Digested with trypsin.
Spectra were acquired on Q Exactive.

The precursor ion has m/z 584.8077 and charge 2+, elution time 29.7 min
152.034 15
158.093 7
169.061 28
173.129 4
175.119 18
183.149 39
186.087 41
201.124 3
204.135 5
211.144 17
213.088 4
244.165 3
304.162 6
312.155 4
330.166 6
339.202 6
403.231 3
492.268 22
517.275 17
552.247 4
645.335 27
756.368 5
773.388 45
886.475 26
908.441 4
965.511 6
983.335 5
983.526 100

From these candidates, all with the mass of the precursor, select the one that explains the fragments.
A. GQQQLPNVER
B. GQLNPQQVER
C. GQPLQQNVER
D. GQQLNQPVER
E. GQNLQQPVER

Result: C, GQPLQQNVER. The number of matched b and y ions is 7 for A, 6 for B, 10 for C, 6 for D and 6 for E.

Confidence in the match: near certain
Interpreted peaks: 175.119 = y_1+, 304.162 = y_2+, 403.231 = y_3+, 517.275 = y_4+, 645.335 = y_5+, 773.388 = y_6+, 886.475 = y_7+, 983.526 = y_8+, 492.268 = y_8++, 186.087 = b_2+, 756.368 = y_6-NH3+, 965.511 = y_8-H2O+, 169.061 = b_2-NH3+, 158.093 = a_2+, 183.149 = int. PL-CO, 211.144 = int. PL, 339.202 = int. QPL